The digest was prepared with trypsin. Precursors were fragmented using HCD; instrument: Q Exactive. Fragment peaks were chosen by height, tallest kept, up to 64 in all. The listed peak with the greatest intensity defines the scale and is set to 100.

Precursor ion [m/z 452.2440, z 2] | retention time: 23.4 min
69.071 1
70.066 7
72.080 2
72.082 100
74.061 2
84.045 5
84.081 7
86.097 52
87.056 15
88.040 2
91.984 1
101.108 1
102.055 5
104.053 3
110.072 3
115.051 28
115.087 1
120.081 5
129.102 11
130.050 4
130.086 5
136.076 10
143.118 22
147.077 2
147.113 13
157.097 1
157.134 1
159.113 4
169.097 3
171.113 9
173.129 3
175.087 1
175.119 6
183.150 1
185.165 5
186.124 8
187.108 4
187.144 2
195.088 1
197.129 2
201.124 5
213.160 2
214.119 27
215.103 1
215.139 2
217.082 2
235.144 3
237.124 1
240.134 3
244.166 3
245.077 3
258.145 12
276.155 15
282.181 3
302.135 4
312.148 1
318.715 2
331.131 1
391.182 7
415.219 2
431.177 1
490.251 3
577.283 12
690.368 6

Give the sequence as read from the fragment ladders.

The precursor ion at m/z 452.2440 carries charge 2+, so its neutral mass is 902.473 Da.

Beginning at water plus a proton (19.018), read the y ions from the C-terminus:
y1 147.113: +128.095 = K
y2 276.155: +129.042 = E
y3 391.182: +115.027 = D
y4 490.251: +99.069 = V
y5 577.283: +87.032 = S
y6 690.368: +113.085 = L/I
From: last y ion; to: whole peptide (MH+); difference: 213.11 = a gap (could be G + R, or N + V, in either order)

b series (read from the N-terminus; start 1.007, a proton):
b ion 115.051: +114.044 = maybe N, or G + G
b ion 214.119: +99.068 = V

Combined: [114.044]VLSVDEK. These steps give only the mass of each gap. Mass does not tell L from I, so L stands for either.

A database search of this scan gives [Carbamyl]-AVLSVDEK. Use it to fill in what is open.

Gap 114.044 -> [Carbamyl]-A (114.043)
Total: 902.471 Da calculated, 902.473 Da from the precursor.

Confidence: 0.90
Ions assigned:
y1 147.113
y2 276.155
y3 391.182
y4 490.251
y5 577.283
y6 690.368
b1 115.051
b2 214.119
y1-H2O 129.102
y1-NH3 130.086
y2-H2O 258.145
a1 87.056
a2 186.124
internal-SV-CO 159.113
internal-SV-H2O 169.097
internal-LS-CO 173.129
internal-VL-CO 185.165
internal-SV 187.108
internal-LS 201.124
internal-VL 213.160
internal-VD 215.103
internal-DE-CO 217.082
internal-DE 245.077
internal-SVD 302.135
internal-LSVD 415.219
internal-SVDE 431.177
immonium V 72.082
immonium E-H2O 84.045
immonium K-NH3 84.081
immonium L/I 86.097
immonium D 88.040
immonium K 101.108
immonium E 102.055